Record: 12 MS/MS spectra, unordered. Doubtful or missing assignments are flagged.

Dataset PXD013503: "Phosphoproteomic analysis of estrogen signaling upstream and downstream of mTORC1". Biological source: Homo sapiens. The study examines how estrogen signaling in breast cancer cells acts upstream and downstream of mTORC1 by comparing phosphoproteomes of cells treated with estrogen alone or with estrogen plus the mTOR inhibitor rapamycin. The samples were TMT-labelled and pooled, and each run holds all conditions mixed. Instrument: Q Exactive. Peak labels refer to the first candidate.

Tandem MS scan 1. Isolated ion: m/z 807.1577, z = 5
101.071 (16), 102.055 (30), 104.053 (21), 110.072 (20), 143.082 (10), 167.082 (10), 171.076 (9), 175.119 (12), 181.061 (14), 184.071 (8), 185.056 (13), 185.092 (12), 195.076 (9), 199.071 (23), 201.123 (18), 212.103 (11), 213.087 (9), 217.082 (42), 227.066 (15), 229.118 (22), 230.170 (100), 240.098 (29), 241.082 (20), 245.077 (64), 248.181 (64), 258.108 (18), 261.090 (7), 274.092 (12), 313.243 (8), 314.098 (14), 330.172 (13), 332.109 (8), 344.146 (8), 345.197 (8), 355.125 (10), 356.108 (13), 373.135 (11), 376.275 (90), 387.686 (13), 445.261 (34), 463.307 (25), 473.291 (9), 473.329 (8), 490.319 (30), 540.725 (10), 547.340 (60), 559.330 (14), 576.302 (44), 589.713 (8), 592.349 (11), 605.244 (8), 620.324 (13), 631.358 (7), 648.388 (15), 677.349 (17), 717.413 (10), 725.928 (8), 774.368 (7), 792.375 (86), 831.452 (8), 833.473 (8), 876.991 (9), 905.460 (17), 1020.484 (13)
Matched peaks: none made
Ranked matches: no confident match

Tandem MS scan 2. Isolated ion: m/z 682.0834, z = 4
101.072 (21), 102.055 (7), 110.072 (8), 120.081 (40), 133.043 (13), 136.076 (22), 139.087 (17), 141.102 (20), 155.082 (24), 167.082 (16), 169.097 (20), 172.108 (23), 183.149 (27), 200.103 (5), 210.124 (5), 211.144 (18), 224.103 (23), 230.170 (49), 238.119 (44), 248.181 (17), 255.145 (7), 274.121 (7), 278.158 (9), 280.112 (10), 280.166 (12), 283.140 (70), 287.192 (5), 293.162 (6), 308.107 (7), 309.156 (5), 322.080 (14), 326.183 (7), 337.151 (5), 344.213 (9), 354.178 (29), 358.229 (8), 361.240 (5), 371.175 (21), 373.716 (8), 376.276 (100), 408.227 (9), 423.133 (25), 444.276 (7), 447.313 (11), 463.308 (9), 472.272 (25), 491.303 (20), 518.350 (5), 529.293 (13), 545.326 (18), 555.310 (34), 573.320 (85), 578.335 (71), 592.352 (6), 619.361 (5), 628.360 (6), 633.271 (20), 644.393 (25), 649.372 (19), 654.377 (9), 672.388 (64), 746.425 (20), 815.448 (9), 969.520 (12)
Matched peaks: 376.276 y1, 491.303 y2, 578.335 y3, 649.372 y4, 746.425 y5, 373.716 y5 2+, 287.192 b1, 344.213 b2, 472.272 b3, 573.320 b4, 672.388 b5, 815.448 y6-H3PO4, 408.227 y6-H3PO4 2+, 969.520 y8-H3PO4, 555.310 b4-H2O, 654.377 b5-H2O, 444.276 a3, 545.326 a4, 644.393 a5, 141.102 internal AP-CO, 155.082 internal PG, 169.097 internal AP, 172.108 internal QA-CO, 183.149 internal PL-CO, 200.103 internal QA, 211.144 internal PL, 274.121 internal LC(cam), 280.112 internal C(cam)F-CO, 283.140 internal PGQ, 308.107 internal C(cam)F, 322.080 internal PGS(ph), 354.178 internal PGQA, 371.175 internal PLC(cam), 423.133 internal C(cam)FD, 633.271 internal PLC(cam)FD, 101.072 Imm-Q, 120.081 Imm-F, 133.043 Imm-C(cam), 230.170 cleaved tag
Ranked matches:
1. (tmt)-GGQTVPGQAPLC(cam)FDPGS(ph)PASDK(tmt) picked at isotope +1 (99%)
Taxon: Homo sapiens

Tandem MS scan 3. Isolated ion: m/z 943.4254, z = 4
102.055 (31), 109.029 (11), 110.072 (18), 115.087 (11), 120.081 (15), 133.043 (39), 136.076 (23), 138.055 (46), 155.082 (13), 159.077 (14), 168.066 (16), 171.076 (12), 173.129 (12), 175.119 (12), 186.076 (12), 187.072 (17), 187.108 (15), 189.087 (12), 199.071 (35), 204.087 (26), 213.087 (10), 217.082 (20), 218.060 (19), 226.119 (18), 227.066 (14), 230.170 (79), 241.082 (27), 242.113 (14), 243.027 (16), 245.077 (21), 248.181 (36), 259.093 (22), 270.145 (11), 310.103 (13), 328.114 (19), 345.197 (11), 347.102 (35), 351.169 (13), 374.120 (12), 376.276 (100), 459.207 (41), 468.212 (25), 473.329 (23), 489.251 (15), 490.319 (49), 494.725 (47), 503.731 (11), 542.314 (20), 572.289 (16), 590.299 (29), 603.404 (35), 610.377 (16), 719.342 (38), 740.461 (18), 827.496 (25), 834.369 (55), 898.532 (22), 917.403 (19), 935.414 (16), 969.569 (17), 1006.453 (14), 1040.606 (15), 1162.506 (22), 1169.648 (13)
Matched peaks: 376.276 y1, 490.319 y2, 603.404 y3, 740.461 y4, 827.496 y5, 898.532 y6, 969.569 y7, 1040.606 y8, 1169.648 y9, 345.197 b1, 489.251 b3, 590.299 b4, 719.342 b5, 834.369 b6, 935.414 b7, 1006.453 b8, 572.289 b4-H2O, 917.403 b7-H2O, 1162.506 b10-H2O, 347.102 internal C(cam)GE, 374.120 internal EED, 102.055 Imm-E, 110.072 Imm-H, 133.043 Imm-C(cam), 230.170 cleaved tag
Ranked matches:
1. (tmt)-DGSTEDTASSLC(cam)GEEDTEDEELEAAASHLNK(tmt) picked at isotope +2 (99%)
Taxon: Homo sapiens

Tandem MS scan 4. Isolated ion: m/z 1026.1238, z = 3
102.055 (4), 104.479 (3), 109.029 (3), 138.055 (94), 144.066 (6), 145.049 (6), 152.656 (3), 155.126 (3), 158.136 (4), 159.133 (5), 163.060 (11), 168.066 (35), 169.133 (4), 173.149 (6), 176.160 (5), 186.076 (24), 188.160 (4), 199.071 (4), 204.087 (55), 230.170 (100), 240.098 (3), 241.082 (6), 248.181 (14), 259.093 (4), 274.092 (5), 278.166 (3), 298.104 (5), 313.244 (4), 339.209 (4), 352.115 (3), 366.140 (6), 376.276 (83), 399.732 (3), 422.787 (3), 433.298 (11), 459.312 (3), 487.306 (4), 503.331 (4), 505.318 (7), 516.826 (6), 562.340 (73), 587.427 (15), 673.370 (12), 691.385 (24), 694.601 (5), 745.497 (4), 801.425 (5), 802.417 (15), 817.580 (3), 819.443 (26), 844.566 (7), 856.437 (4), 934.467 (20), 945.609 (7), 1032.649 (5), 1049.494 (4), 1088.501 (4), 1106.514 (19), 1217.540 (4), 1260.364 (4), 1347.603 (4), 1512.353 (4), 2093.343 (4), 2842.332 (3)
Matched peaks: none made
Ranked matches: no confident match

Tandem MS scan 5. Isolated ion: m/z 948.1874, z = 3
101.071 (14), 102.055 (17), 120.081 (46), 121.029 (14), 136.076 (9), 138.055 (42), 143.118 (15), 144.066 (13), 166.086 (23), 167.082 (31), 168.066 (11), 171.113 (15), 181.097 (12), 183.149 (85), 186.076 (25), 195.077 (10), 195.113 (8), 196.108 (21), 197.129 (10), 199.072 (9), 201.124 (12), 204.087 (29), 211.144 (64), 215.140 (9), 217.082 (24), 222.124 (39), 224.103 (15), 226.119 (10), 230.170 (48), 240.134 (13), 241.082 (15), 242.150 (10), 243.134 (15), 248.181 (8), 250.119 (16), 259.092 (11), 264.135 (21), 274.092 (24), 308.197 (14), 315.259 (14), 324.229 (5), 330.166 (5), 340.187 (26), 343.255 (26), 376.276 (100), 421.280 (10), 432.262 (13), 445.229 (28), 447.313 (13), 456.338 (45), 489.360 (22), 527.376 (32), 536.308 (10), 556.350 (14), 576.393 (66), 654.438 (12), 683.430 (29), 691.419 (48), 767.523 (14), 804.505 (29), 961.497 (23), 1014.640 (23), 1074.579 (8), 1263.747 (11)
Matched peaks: none made
Ranked matches: unknown

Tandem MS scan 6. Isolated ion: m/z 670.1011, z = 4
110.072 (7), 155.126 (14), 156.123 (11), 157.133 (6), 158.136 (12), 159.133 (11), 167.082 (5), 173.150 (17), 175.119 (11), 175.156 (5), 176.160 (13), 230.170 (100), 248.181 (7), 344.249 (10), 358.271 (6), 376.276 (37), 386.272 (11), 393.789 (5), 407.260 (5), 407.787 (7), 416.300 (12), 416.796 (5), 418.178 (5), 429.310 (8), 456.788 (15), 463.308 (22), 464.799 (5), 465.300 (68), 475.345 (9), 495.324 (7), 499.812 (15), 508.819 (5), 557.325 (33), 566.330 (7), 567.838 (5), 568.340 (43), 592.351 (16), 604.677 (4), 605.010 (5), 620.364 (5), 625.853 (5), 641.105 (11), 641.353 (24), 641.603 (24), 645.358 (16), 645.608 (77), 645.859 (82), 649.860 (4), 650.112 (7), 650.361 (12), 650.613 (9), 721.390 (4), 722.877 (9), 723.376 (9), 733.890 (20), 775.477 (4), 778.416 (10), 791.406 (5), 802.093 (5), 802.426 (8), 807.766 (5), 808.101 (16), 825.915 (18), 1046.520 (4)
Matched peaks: 376.276 y1, 463.308 y2, 592.351 y3, 721.390 y4, 778.416 y5, 568.340 y6 2+, 625.853 y7 2+, 733.890 y9 2+, 791.406 y10 2+, 386.272 b1, 407.787 b3 2+, 465.300 b4 2+, 358.271 y1-H2O, 825.915 y11-H3PO4 2+, 456.788 b4-NH3 2+, 499.812 b5-H3PO4 2+, 557.325 b6-H3PO4 2+, 722.877 b9-H3PO4 2+, 429.310 internal K(tmt)A, 230.170 cleaved tag, 723.376 b9-H3PO4 2+ iso1
Ranked matches:
1. (tmt)-RK(tmt)ADS(ph)DSEDK(tmt)GEESK(tmt) (95%)
Taxon: Homo sapiens

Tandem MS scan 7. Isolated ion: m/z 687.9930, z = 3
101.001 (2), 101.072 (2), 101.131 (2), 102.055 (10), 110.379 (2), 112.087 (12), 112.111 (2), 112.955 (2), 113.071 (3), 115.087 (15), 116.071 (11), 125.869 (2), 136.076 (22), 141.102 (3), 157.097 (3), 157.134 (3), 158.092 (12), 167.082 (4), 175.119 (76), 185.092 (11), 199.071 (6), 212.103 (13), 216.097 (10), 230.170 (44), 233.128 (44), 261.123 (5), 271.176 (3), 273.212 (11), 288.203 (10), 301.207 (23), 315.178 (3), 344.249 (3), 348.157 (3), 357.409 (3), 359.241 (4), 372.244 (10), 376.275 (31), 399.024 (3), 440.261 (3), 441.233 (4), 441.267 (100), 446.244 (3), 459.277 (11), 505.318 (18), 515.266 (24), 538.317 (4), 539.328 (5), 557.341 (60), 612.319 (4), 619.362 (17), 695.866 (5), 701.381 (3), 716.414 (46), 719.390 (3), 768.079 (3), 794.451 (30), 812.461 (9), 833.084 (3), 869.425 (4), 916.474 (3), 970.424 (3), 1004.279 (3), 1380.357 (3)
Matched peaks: 175.119 y1, 288.203 y2, 359.241 y3, 557.341 y5, 301.207 b1, 372.244 b2, 459.277 b3, 719.390 b5, 158.092 y1-NH3, 271.176 y2-NH3, 539.328 y5-H2O, 794.451 y8-H3PO4, 441.267 b3-H2O, 538.317 b4-H2O, 701.381 b5-H2O, 916.474 b7-H3PO4, 273.212 a1, 344.249 a2, 157.097 internal SP-CO, 167.082 internal SP-H2O, 185.092 internal SP, 233.128 internal PY-CO, 261.123 internal PY, 348.157 internal SPY, 101.072 Imm-Q, 112.087 Imm-R-NH3, 136.076 Imm-Y, 230.170 cleaved tag
Ranked matches:
1. (tmt)-AASPYS(ph)QRPAS(ph)PTAIR (70%)
2. (tmt)-AAS(ph)PYSQRPAS(ph)PTAIR (25%)
These differ only in where the modification sits.
Taxon: Homo sapiens

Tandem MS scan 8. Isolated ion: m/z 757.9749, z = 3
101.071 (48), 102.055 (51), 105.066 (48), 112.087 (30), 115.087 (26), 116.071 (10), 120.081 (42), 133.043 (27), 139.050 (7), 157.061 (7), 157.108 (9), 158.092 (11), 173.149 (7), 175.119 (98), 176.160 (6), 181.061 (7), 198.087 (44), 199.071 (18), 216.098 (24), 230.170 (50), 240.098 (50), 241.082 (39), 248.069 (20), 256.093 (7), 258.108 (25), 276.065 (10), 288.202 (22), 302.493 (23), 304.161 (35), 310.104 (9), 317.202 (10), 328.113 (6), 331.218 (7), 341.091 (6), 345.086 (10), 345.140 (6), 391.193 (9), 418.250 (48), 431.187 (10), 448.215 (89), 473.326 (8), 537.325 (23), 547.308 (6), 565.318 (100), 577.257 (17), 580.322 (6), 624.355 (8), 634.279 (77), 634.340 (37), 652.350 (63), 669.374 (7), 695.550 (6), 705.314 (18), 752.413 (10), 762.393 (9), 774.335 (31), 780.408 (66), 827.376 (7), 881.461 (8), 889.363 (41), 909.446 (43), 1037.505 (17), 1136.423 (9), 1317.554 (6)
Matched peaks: none made
Ranked matches: no peptide assigned

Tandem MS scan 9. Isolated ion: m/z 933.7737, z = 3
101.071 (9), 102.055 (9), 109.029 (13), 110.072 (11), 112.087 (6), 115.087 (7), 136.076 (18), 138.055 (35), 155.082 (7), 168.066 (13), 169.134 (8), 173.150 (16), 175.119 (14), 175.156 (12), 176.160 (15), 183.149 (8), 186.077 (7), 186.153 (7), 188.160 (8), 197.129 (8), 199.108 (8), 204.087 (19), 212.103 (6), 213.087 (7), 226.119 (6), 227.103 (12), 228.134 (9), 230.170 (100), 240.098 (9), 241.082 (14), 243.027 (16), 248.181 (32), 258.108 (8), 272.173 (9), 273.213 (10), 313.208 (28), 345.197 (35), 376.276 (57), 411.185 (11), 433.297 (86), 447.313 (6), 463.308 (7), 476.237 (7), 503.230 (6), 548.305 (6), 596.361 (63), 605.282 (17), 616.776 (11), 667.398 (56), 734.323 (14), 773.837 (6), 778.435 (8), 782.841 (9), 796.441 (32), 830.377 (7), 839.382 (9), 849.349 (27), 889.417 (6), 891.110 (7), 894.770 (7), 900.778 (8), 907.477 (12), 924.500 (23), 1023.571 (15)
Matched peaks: none made
Ranked matches: none found

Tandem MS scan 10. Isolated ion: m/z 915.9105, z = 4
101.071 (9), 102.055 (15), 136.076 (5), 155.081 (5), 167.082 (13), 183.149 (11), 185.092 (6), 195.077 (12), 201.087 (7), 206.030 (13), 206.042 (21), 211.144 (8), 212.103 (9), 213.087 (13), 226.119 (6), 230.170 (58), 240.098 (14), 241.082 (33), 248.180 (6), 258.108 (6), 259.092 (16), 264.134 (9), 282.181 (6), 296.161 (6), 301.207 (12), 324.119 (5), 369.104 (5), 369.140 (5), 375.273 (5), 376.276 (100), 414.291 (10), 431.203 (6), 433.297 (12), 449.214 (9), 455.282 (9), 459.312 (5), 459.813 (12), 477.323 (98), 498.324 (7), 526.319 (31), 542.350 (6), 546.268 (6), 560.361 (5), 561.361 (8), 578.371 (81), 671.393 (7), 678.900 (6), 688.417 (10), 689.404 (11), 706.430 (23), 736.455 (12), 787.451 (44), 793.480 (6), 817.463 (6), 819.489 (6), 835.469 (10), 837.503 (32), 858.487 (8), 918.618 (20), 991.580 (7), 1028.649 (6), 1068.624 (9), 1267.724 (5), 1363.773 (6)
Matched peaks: none made
Ranked matches: no confident match

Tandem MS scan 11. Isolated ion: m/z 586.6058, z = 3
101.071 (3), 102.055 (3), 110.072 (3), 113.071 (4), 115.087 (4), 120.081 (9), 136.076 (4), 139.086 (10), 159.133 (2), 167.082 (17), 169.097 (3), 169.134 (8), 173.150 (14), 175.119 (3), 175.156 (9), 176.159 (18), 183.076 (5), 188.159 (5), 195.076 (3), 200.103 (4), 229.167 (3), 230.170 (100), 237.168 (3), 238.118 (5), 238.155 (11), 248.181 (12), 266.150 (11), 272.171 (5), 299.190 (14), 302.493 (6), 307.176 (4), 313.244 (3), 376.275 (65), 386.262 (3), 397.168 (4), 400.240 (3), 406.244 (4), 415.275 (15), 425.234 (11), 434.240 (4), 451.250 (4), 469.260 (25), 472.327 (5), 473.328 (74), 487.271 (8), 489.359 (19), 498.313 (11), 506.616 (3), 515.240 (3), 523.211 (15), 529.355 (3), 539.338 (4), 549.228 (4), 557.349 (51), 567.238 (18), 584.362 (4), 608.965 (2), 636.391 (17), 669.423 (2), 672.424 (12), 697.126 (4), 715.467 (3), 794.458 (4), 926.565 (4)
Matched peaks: 376.275 y1, 489.359 y2, 415.275 y5 2+, 397.168 b1, 472.327 y2-NH3, 715.467 y4-NH3, 498.313 y7-H3PO4 2+, 400.240 b2-H3PO4, 567.238 b3-H3PO4, 230.170 cleaved tag
Ranked matches:
1. (tmt)-S(ph)TS(ph)PS(ph)PSRLK(tmt) (90%)
Taxon: Homo sapiens

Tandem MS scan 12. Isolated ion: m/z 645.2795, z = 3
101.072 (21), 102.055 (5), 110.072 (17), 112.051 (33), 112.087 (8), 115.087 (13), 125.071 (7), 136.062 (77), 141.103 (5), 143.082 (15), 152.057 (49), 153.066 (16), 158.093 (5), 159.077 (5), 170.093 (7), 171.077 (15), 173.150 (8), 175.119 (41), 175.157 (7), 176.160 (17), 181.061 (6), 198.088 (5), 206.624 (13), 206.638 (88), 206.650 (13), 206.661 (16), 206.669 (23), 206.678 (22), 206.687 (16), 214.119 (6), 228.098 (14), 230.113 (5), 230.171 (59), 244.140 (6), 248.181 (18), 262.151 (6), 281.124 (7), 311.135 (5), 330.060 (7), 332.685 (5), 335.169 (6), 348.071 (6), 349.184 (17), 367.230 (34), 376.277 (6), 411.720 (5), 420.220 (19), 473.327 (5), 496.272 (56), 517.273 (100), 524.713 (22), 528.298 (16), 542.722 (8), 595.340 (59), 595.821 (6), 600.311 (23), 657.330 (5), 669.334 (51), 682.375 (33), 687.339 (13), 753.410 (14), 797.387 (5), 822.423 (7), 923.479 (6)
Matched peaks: 175.119 y1, 262.151 y2, 349.184 y3, 420.220 y4, 517.273 y5, 367.230 b1, 496.272 b2, 595.340 b3, 682.375 b4, 753.410 b5, 158.093 y1-NH3, 244.140 y2-H2O, 600.311 y6-H3PO4, 687.339 y7-H3PO4, 332.685 b4-H2O 2+, 411.720 b6-H3PO4 2+, 923.479 b7-H3PO4, 101.072 Imm-Q, 102.055 Imm-E, 110.072 Imm-H, 112.087 Imm-R-NH3, 230.171 cleaved tag
Ranked matches:
1. (tmt)-HEVSAS(ph)TQST(ph)PASSR (70%)
2. (tmt)-HEVSAST(ph)QST(ph)PASSR (10%)
3. (tmt)-HEVS(ph)ASTQST(ph)PASSR (5%)
These differ only in where the modification sits.
Taxon: Homo sapiens